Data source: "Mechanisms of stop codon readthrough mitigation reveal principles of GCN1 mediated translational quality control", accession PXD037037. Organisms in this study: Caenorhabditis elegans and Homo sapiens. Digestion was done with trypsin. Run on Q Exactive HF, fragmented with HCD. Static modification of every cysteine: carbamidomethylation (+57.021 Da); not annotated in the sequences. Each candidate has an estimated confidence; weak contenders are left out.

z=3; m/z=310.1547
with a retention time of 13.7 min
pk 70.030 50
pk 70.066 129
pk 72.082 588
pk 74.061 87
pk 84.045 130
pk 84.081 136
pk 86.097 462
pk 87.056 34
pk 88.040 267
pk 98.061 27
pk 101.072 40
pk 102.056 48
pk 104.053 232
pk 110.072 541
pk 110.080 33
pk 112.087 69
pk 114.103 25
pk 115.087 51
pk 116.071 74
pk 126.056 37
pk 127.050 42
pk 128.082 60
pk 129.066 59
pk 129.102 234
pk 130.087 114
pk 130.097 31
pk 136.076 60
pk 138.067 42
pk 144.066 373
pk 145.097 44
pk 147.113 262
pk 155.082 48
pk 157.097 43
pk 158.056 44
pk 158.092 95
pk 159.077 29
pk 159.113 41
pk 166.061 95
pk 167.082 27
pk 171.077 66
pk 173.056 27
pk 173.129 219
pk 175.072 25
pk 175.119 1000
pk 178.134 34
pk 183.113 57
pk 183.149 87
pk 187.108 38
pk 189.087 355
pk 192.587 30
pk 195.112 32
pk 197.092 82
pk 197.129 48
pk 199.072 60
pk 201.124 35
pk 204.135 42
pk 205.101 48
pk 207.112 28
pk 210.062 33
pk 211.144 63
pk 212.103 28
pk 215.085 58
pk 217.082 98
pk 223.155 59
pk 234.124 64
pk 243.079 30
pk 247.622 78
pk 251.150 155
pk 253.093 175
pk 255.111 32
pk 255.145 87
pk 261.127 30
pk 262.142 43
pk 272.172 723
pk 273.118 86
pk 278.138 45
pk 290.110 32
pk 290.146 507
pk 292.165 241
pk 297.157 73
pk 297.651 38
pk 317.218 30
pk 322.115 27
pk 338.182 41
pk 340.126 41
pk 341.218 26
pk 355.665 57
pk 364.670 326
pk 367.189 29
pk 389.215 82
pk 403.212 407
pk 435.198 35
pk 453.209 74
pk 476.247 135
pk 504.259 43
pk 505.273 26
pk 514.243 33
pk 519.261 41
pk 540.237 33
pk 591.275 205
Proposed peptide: SLHDSVDR 0.99
Modifications: none | Monoisotopic mass: 927.4410 Da | Cleavages seen: 6 of 7 | Protein match: Nuclear anchorage protein 1 (anc-1, Q9N4M4) | Neutral mass: 927.442 Da
Explained peaks: immonium V at 72.082, immonium L/I at 86.097, immonium D at 88.040, immonium H at 110.072, immonium R-NH3 at 112.087, y1-NH3+ at 158.092, a2+ at 173.129, y1+ at 175.119, b2-H2O+ at 183.113, y3++ at 195.112, b2+ at 201.124, y2-NH3+ at 273.118, y2+ at 290.146, int(HDS-H2O) at 322.115, b3+ at 338.182, int(HDS) at 340.126, y6-H2O++ at 355.665, y6++ at 364.670, y3+ at 389.215, b4-H2O+ at 435.198, b4+ at 453.209, y4+ at 476.247, b5+ at 540.237, y5+ at 591.275